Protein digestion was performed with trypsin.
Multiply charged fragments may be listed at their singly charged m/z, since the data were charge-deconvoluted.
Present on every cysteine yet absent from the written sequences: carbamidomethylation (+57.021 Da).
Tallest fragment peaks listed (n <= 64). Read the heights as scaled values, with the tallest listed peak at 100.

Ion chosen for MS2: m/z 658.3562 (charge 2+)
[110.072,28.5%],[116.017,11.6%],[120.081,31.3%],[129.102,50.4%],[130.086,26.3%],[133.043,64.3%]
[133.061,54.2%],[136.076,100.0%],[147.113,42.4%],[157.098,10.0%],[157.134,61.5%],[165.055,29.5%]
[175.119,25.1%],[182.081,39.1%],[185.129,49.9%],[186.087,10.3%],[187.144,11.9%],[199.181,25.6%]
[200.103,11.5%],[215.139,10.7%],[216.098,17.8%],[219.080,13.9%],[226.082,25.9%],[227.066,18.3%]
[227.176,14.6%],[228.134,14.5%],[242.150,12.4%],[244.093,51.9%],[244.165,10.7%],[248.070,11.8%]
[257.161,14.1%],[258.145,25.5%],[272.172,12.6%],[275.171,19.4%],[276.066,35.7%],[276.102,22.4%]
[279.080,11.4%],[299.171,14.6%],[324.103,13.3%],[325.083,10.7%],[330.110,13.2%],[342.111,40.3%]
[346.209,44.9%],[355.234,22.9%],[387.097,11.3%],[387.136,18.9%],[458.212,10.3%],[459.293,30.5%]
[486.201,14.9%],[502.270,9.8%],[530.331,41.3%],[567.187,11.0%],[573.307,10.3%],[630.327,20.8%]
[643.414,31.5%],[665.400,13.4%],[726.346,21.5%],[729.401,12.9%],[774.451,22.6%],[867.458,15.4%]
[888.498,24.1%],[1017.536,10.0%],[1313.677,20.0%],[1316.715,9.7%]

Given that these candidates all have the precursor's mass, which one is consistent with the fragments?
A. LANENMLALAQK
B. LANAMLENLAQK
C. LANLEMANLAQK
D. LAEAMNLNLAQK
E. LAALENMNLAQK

Choice A (LANENMLALAQK). Matched b and y ions per candidate: 11 for A, 7 for B, 7 for C, 5 for D and 5 for E.

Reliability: 0.99
Assigned peaks:
m/z 147.113: y_1
m/z 275.171: y_2
m/z 346.209: y_3
m/z 459.293: y_4
m/z 530.331: y_5
m/z 643.414: y_6
m/z 774.451: y_7
m/z 888.498: y_8
m/z 1017.536: y_9
m/z 185.129: b_2
m/z 299.171: b_3
m/z 129.102: y_1-H2O
m/z 130.086: y_1-NH3
m/z 257.161: y_2-H2O
m/z 258.145: y_2-NH3
m/z 157.134: a_2